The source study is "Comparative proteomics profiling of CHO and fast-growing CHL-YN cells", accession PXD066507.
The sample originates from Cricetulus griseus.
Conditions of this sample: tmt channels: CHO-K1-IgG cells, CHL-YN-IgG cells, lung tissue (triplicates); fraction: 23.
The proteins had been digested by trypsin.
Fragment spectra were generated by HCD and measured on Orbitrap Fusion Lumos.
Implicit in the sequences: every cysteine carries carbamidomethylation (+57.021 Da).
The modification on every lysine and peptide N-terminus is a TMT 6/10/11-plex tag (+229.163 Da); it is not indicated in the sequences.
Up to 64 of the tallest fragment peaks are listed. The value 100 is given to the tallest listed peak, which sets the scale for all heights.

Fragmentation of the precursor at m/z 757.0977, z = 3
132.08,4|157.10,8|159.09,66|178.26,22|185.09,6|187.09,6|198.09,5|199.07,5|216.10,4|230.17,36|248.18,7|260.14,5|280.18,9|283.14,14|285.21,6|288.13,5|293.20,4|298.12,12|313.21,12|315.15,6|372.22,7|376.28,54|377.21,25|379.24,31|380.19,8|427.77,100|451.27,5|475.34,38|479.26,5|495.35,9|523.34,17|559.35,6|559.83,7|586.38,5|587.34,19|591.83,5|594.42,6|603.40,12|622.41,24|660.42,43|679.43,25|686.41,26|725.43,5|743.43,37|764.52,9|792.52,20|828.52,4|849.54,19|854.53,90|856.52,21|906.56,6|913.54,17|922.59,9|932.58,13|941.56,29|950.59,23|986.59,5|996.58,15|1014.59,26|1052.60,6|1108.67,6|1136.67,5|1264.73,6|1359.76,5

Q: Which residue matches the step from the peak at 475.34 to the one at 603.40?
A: The gap amounts to 128.06; the matching residue is glutamine (Q) at residue mass 128.06.

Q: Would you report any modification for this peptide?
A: Yes. Modification entry: oxidation on M1.

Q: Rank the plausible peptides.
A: M(ox)PIVGLGTWQSPPGQVK
Match probability: 99%
Other candidates: n/a

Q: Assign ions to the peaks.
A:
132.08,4 [unassigned]|157.10,8 [int VG]|159.09,66 [imm W]|178.26,22 [unassigned]|185.09,6 [int SP]|187.09,6 [unassigned]|198.09,5 [int QS-18]|199.07,5 [unassigned]|216.10,4 [int QS]|230.17,36 [tag ion]|248.18,7 [unassigned]|260.14,5 [int TW-28]|280.18,9 [unassigned]|283.14,14 [int PGQ]|285.21,6 [unassigned]|288.13,5 [int TW]|293.20,4 [unassigned]|298.12,12 [unassigned]|313.21,12 [unassigned]|315.15,6 [int WQ]|372.22,7 [unassigned]|376.28,54 [y1]|377.21,25 [b1]|379.24,31 [y5^2]|380.19,8 [int PPGQ]|427.77,100 [y6^2]|451.27,5 [unassigned]|475.34,38 [y2]|479.26,5 [int PPGQV]|495.35,9 [unassigned]|523.34,17 [b3-64]|559.35,6 [a3]|559.83,7 [unassigned]|586.38,5 [y3-17]|587.34,19 [b3]|591.83,5 [unassigned]|594.42,6 [unassigned]|603.40,12 [y3]|622.41,24 [b4-64]|660.42,43 [y4]|679.43,25 [b5-64]|686.41,26 [b4]|725.43,5 [unassigned]|743.43,37 [b5]|764.52,9 [unassigned]|792.52,20 [b6-64]|828.52,4 [a6]|849.54,19 [b7-64]|854.53,90 [y6]|856.52,21 [b6]|906.56,6 [unassigned]|913.54,17 [b7]|922.59,9 [unassigned]|932.58,13 [unassigned]|941.56,29 [y7]|950.59,23 [b8-64]|986.59,5 [a8]|996.58,15 [b8-18]|1014.59,26 [b8]|1052.60,6 [y8-17]|1108.67,6 [unassigned]|1136.67,5 [b9-64]|1264.73,6 [b10-64]|1359.76,5 [unassigned]

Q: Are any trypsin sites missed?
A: Count: 0.

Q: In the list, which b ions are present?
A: b1, b3, b4, b5, b6, b7 and b8.